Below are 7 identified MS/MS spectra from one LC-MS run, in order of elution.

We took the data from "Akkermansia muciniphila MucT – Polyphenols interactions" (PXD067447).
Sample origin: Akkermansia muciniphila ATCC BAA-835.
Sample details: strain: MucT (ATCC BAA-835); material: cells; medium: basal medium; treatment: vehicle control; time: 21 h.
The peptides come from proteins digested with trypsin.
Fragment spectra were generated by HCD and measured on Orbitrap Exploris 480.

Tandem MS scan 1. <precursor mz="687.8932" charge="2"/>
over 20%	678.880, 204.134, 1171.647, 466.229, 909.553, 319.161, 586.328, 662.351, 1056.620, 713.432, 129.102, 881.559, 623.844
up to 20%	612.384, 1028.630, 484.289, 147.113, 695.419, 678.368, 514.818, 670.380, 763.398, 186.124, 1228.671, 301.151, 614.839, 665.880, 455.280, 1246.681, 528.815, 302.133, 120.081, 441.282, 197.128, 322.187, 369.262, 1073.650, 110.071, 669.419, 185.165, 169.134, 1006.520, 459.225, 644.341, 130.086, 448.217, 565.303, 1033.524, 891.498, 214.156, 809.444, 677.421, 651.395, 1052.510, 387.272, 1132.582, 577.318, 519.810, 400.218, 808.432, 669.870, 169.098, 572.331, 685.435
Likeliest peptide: VIRDKTPVFDGK - secure
Fragment assignments:
120.081	F immonium
129.102	y1-H2O
130.086	y1-NH3
147.113	y1
169.134	int(PV-CO)
185.165	a2
186.124	y2-H2O
197.128	int(PV)
204.134	y2
301.151	y3-H2O
302.133	y3-NH3
319.161	y3
369.262	b3
448.217	y4-H2O
455.280	b8^2
459.225	int(PVFD)
466.229	y4
484.289	b4
519.810	b9-H2O^2
528.815	b9^2
565.303	y5
577.318	b10-H2O^2
586.328	b10^2
612.384	b5
614.839	b11^2
644.341	y6-H2O
662.351	y6
678.880	precursor-H2O^2
685.435	a6
695.419	b6-H2O
713.432	b6
763.398	y7
881.559	a8
891.498	y8
909.553	b8
1006.520	y9
1028.630	a9
1056.620	b9
1171.647	b10
1228.671	b11

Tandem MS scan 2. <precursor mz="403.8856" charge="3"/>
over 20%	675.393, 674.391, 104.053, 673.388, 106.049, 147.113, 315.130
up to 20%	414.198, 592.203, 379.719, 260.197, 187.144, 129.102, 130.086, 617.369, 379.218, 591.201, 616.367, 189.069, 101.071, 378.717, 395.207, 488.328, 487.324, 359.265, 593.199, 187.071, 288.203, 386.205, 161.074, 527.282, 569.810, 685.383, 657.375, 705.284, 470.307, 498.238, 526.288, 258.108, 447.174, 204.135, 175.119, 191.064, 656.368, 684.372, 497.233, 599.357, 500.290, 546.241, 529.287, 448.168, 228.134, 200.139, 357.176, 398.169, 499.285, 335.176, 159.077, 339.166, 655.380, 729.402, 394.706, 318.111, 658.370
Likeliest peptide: ASYRGQVIMGK - secure
Fragment assignments:
101.071	Q immonium
104.053	M immonium
129.102	y1-H2O
130.086	y1-NH3
147.113	y1
159.077	b2
204.135	y2
335.176	y3
526.288	y9^2
569.810	y10^2
658.370	y6-NH3
675.393	y6
Further peaks fit a co-eluting peptide: MGEQVLK [z=2] - b2 189.069, y2 260.197, b3 318.111, y3 359.265, y4 487.324, y5 616.367, y6 673.388

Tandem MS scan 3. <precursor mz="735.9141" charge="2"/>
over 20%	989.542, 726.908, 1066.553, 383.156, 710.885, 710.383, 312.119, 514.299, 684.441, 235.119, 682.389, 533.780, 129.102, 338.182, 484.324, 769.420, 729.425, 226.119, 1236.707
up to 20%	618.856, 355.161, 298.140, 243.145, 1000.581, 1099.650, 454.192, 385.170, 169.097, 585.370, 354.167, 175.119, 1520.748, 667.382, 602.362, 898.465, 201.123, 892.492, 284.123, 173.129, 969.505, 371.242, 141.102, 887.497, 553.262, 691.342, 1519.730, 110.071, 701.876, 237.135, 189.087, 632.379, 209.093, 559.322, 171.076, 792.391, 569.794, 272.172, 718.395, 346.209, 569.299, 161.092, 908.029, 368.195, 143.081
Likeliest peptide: HPHVLAVDLGKER - secure
Fragment assignments:
110.071	H immonium
175.119	y1
235.119	b2
354.167	b3-H2O
602.362	y5
618.856	y11^2
667.382	y12^2
726.908	precursor-H2O^2
887.497	y8
1000.581	y9
1099.650	y10
1236.707	y11

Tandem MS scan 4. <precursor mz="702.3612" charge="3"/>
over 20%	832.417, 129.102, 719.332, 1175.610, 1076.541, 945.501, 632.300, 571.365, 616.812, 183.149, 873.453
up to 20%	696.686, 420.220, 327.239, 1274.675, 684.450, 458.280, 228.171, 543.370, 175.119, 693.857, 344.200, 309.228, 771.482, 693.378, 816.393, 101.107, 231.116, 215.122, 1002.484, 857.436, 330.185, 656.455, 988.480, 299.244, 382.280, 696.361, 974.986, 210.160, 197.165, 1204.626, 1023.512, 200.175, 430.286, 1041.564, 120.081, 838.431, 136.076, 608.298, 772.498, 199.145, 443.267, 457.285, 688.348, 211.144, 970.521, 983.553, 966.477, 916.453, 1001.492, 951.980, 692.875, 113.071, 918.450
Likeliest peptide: RLWNREYVDGNGGNISVR - probable
Fragment assignments:
136.076	Y immonium
175.119	y1
608.298	b9-NH3^2
616.812	b9^2
696.361	precursor-H2O^3
696.686	precursor-NH3^3
816.393	b14^2
838.431	b6-NH3
873.453	y9
916.453	b16^2
918.450	y16^2
966.477	y17-NH3^2
974.986	y17^2
988.480	y10
1001.492	b7-NH3
Further peaks fit a co-eluting peptide: KVVMIISPDSTGR [z=2] - b2 228.171, b3 327.239, y4 420.220, b4 458.280, b5 571.365, y6 632.300, b6 684.450, y7 719.332, b7 771.482, y8 832.417, y9 945.501, y10 1076.541, y11 1175.610, y12 1274.675

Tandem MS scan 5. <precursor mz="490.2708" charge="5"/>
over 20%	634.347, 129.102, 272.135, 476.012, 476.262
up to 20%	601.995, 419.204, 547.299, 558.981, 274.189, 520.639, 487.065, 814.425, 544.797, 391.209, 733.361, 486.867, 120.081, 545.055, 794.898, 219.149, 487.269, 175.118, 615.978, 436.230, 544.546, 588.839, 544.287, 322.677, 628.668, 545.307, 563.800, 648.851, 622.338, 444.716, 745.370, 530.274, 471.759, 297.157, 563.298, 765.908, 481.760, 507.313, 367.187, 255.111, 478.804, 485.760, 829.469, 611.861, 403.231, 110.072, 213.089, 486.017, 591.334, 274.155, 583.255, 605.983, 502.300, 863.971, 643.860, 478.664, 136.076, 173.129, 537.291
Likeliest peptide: RDFKPEDVQRYLERIVEVR - secure
Fragment assignments:
120.081	F immonium
136.076	Y immonium
175.118	y1
255.111	b2-NH3
272.135	b2
274.155	b4^2
274.189	y2
322.677	b5^2
391.209	a3
403.231	y3
419.204	b3
444.716	b7^2
486.867	precursor-NH3^5
487.065	precursor-NH3^5 iso1
487.269	precursor-NH3^5 iso2
502.300	y4
507.313	y8^2
520.639	y12^3
530.274	b4-NH3
547.299	b4
558.981	y13^3
588.839	y9^2
601.995	y14^3
634.347	y15^3

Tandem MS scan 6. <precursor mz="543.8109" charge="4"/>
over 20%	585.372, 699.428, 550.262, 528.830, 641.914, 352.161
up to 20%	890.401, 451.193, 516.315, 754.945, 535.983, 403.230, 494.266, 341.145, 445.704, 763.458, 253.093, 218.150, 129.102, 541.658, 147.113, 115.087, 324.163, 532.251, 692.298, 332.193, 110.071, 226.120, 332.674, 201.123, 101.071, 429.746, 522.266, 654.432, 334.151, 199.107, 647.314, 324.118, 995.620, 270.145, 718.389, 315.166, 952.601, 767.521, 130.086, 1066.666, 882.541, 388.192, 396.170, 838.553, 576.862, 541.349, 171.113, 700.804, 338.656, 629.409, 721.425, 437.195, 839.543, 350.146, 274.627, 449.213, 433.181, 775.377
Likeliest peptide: TPHDVPQDILSRLAILANAK - secure
Fragment assignments:
101.071	Q immonium
110.071	H immonium
129.102	y1-H2O
130.086	y1-NH3
147.113	y1
171.113	a2
199.107	b2
201.123	y2-NH3
218.150	y2
226.120	int(PQ)
253.093	int(HD)
315.166	y3-NH3
324.163	b6^2
332.193	y3
341.145	int(PQD)
350.146	int(PHD)
352.161	int(HDV)
388.192	b7^2
403.230	y4
433.181	b4-H2O
437.195	b8-NH3^2
445.704	b8^2
449.213	int(PHDV)
451.193	b4
516.315	y5
522.266	a5
528.830	y10^2
532.251	b5-H2O
541.658	y15^3
550.262	b5
576.862	y11-NH3^2
585.372	y11^2
641.914	y12^2
647.314	b6
699.428	y13^2
754.945	y14-NH3^2
763.458	y14^2
775.377	b7
890.401	b8
952.601	y9-NH3

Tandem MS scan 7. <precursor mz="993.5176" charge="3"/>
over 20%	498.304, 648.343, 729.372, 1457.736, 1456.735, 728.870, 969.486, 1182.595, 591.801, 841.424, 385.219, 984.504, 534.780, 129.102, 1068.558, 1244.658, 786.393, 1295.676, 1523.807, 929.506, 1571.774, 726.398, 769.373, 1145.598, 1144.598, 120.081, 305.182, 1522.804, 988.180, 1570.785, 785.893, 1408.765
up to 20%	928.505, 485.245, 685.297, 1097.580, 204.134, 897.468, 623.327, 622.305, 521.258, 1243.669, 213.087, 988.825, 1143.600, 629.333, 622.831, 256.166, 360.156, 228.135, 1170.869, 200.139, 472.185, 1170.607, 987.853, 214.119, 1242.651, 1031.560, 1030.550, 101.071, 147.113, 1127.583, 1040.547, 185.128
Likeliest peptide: RLDIPMDQVNLLNPDFLSKFTSETGK - secure
Fragment assignments:
101.071	Q immonium
120.081	F immonium
129.102	y1-H2O
147.113	y1
200.139	int(QV-CO)
204.134	y2
213.087	int(PD)
214.119	int(VN)
228.135	int(QV)
305.182	y3
360.156	int(PDF)
385.219	b3
472.185	int(PMDQ)
485.245	b8^2
498.304	b4
521.258	y5
534.780	b9^2
591.801	b10^2
622.305	y6
622.831	y11^2
623.327	y11^2 iso1
648.343	b11^2
685.297	int(PMDQVN)
726.398	b6
728.870	y13^2
729.372	y13^2 iso1
769.373	y7
785.893	y14^2
786.393	y14^2 iso1
841.424	b7
897.468	y8
969.486	b8
984.504	y9
1068.558	b9
1097.580	y10
1170.607	b20-NH3^2
1182.595	b10
1244.658	y11
1295.676	b11
1408.765	b12
1456.735	y13
1457.736	y13 iso1
1522.804	b13
1523.807	b13 iso1
1570.785	y14